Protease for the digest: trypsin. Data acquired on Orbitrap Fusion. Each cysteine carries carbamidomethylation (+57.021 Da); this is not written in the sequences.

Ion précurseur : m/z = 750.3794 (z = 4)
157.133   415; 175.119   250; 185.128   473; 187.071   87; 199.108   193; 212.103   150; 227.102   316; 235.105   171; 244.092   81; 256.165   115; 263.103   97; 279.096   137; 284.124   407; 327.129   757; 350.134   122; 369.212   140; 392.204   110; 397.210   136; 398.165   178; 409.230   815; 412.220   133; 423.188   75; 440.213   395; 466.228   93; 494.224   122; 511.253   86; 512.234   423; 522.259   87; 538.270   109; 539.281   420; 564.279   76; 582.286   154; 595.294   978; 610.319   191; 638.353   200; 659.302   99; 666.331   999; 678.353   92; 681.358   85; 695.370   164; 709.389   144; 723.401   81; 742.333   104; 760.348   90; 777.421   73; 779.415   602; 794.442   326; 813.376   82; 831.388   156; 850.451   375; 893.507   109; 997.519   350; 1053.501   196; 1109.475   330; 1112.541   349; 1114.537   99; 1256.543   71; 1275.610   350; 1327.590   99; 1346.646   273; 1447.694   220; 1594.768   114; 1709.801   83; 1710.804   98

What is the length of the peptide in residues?
Residues: 28.

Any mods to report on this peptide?
No modifications to list.

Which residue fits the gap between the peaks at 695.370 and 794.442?
The interval measures 99.072 and matches valine (V), residue mass 99.068.

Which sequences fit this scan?
1) ALAPNDLVVPEGLDFTAYDFALAGEPHR	0.99

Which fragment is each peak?
175.119 y1, 409.230 y3, 538.270 y4, 595.294 y5, 666.331 y6, 779.415 y7, 850.451 y8, 997.519 y9, 1112.541 y10, 1275.610 y11, 1346.646 y12, 1447.694 y13, 1594.768 y14, 1709.801 y15, 1053.501 y19(2+), 185.128 b2, 256.165 b3, 582.286 b6, 695.370 b7, 794.442 b8, 893.507 b9, 392.204 y3-NH3, 564.279 b6-H2O, 157.133 a2, 187.071 internal-EG, 199.108 internal-PE-CO, 212.103 internal-PN, 227.102 internal-PE, 235.105 internal-AY, 263.103 internal-DF, 279.096 internal-YD, 284.124 internal-PEG, 327.129 internal-PND, 350.134 internal-AYD, 397.210 internal-PEGL, 398.165 internal-APND, 440.213 internal-PNDL, 512.234 internal-PEGLD, 539.281 internal-PNDLV, 638.353 internal-PNDLVV, 659.302 internal-PEGLDF, 1710.804 y15+i

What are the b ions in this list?
b2, b3, b6, b7, b8 and b9.

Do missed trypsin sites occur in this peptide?
The peptide contains none.